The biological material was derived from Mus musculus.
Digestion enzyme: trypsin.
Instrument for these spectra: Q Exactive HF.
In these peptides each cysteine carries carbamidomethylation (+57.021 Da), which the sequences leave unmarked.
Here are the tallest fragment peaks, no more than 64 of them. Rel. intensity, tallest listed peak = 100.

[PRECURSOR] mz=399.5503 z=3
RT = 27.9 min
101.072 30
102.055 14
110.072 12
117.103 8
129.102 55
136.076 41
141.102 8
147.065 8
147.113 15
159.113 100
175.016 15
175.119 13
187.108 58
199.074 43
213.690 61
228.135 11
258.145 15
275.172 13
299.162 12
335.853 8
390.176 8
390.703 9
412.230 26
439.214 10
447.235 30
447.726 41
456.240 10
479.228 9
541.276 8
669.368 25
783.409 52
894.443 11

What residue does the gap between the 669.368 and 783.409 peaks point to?
The difference is 114.041, which corresponds to asparagine (N), residue mass 114.043.

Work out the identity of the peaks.
- 101.072: Imm-Q
- 110.072: Imm-H
- 129.102: y1-H2O
- 147.113: y1
- 159.113: a2
- 187.108: b2
- 228.135: internal-VQ
- 258.145: y2-NH3
- 275.172: y2
- 412.230: y3
- 447.235: y8-H2O^2+
- 447.726: y8-NH3^2+
- 456.240: y8^2+
- 669.368: y6
- 783.409: y7
- 894.443: y8-NH3

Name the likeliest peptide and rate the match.
1. VSVQNGSIHQK (99%)

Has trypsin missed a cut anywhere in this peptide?
No, none.

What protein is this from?
YTH domain-containing family protein 3 (Ythdf3, Q8BYK6), residues 17 to 27.

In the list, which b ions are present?
b2.

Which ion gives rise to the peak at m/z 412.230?
The ion y3 accounts for m/z 412.230: the last 3 residues (HQK), charge 1+.